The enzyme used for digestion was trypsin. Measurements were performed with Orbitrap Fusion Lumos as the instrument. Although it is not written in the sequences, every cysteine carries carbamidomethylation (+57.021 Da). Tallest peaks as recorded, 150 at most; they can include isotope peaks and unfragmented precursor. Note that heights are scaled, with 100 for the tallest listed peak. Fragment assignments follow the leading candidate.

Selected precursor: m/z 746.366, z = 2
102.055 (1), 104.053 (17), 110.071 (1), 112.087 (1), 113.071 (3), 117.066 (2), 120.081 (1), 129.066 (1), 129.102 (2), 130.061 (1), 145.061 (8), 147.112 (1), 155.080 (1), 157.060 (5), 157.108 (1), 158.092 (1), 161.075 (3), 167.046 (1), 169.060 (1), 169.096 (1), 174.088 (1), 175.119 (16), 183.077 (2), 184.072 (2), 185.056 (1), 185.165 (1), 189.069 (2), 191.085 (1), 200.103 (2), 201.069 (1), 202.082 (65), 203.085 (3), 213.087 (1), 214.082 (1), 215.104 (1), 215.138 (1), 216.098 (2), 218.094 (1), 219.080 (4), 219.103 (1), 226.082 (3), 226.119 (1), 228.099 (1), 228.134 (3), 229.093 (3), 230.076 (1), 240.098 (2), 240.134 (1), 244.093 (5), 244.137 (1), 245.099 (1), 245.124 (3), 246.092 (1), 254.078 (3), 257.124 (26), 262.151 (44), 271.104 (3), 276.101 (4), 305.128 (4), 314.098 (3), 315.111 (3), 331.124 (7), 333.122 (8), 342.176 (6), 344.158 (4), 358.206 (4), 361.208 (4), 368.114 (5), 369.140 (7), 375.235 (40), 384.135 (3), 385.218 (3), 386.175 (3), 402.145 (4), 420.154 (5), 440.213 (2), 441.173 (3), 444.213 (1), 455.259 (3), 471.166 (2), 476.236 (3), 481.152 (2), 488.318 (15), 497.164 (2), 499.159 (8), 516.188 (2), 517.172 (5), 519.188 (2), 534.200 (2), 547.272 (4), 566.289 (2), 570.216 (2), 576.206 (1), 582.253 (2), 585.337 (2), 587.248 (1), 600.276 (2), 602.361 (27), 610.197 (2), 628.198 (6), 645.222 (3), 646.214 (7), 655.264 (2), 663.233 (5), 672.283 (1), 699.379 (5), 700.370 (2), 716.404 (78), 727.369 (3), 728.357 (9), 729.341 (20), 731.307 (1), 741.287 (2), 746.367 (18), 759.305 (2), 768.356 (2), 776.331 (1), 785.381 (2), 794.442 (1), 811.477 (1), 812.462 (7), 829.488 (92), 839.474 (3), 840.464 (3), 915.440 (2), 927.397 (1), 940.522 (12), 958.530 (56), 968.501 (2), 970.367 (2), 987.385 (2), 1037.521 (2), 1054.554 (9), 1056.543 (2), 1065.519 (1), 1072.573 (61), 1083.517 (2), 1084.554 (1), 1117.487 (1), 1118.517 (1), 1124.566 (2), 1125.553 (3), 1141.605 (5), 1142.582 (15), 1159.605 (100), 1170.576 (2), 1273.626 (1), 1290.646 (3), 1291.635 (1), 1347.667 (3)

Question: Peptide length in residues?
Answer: Its length is 14 residues.

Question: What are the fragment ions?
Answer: 175.119 y(1) +R | 262.151 y(2) +S | 375.235 y(3) +I | 488.318 y(4) +I | 602.361 y(5) +N | 716.404 y(6) +N | 829.488 y(7) +L | 958.530 y(8) +E | 1072.573 y(9) +N | 1159.605 y(10) +S | 1290.646 y(11) +M | 1347.667 y(12) +G | 145.061 b(2) +SG | 202.082 b(3) +G | 333.122 b(4) +M | 420.154 b(5) +S | 534.200 b(6) +N | 663.233 b(7) +E | 1117.487 b(11) | 157.108 y(1)-H2O | 158.092 y(1)-NH3 | 244.137 y(2)-H2O | 245.124 y(2)-NH3 | 358.206 y(3)-NH3 | 585.337 y(5)-NH3 | 699.379 y(6)-NH3 | 811.477 y(7)-H2O | 812.462 y(7)-NH3 | 940.522 y(8)-H2O | 1054.554 y(9)-H2O | 1142.582 y(10)-NH3 | 1273.626 y(11)-NH3 | 184.072 b(3)-H2O | 315.111 b(4)-H2O | 402.145 b(5)-H2O | 516.188 b(6)-H2O | 517.172 b(6)-NH3 | 646.214 b(7)-NH3 | 987.385 b(10)-NH3 | 117.066 a(2) | 174.088 a(3) | 305.128 a(4) | 746.367 prec²⁺ | 161.075 internal GM-CO | 189.069 internal GM | 191.085 internal MS-CO | 201.069 internal MS-H2O | 216.098 internal NE-CO | 219.080 internal MS | 226.082 internal NE-H2O | 228.134 internal LN | 229.093 internal NN | 244.093 internal NE | 246.092 internal GGM | 276.101 internal GMS | 331.124 internal SNE | 342.176 internal LNN | 455.259 internal LNNI | 102.055 immonium E | 104.053 immonium M | 112.087 immonium R-NH3 | 203.085 b(3) iso1

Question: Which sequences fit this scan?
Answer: SGGMSNELNNIISR (high)